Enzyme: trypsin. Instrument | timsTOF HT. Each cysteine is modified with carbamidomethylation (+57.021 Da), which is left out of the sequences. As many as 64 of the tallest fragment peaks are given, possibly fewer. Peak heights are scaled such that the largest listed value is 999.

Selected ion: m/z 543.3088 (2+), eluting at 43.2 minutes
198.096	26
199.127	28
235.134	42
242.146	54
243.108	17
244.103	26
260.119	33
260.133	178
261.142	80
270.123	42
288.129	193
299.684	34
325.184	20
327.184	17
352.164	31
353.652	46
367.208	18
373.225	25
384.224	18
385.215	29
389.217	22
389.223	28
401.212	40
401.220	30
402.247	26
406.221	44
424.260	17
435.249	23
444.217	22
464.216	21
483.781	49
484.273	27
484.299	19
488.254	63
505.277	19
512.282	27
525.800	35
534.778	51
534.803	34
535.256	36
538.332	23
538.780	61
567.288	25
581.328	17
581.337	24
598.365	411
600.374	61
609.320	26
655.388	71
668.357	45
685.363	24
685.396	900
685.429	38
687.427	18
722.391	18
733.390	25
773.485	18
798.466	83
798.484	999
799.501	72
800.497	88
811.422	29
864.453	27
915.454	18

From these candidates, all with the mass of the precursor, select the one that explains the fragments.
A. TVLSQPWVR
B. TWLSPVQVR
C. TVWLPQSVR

Final answer: B, TWLSPVQVR.

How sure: fairly confident
Identified fragments: b2-H2O at 270.123; b2 at 288.129; y5²⁺ at 299.684; PVQ internal at 325.184; a3 at 373.225; y3-NH3 at 385.215; b3 at 401.220; y3 at 402.247; y8-H2O²⁺ at 483.781; y8-NH3²⁺ at 484.273; b4 at 488.254; precursor-NH3²⁺ at 534.803; b5-H2O at 567.288; y5-NH3 at 581.337; y5 at 598.365; y6 at 685.396; y7 at 798.484